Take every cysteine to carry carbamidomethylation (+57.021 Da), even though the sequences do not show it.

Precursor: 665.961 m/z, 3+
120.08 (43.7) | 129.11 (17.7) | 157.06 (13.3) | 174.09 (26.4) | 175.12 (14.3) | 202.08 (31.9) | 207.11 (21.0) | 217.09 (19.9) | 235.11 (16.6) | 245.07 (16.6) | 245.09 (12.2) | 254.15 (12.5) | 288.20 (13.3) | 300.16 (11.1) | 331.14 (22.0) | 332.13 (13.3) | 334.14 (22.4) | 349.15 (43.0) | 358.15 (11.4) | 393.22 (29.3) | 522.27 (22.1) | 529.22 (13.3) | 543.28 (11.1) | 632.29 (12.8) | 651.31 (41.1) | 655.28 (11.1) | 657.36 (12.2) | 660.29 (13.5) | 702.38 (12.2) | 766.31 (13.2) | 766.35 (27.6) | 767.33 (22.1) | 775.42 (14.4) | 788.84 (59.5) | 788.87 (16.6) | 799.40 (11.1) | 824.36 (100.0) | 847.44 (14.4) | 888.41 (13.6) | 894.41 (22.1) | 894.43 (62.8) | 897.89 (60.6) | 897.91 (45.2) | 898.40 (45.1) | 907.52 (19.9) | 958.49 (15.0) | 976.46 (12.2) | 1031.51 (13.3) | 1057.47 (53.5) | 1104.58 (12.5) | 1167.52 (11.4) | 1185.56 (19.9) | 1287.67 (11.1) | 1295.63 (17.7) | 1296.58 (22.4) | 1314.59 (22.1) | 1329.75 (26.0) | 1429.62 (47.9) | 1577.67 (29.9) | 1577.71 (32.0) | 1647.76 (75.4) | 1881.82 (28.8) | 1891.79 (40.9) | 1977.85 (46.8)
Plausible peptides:
#1 NSFAFDEQYKDEEFAR | 0.99
Modifications: none; Calculated mass: 1994.8646 Da; Explained intensity: 55%; Backbone bonds with an ion: 13 of 15; Observed mass: 1994.861 Da; Residues the ladder does not order: Q8-Y9, F14-A15
Annotated peaks:
y1: 175.12
y3: 393.22
y4: 522.27
y5: 651.31
y6: 766.35
y7: 894.43
y9: 1185.56
y10: 1314.59
y11: 1429.62
y12++: 788.84
y13: 1647.76
y13++: 824.36
y14++: 897.91
y15: 1881.82
b2: 202.08
b3: 349.15
y9-H2O: 1167.52
y10-H2O: 1296.58
b3-H2O: 331.14
b3-NH3: 332.13
a2: 174.09
precursor-NH3+++: 660.29
int(SF-CO): 207.11
int(SF): 235.11
int(DE): 245.07
int(AFD): 334.14
imm(F): 120.08

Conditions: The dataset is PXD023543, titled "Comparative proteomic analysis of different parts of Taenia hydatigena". The origin of the sample is Taenia hydatigena. The protein sample was treated with trypsin for digestion. Tandem mass spectra were obtained on TripleTOF 5600.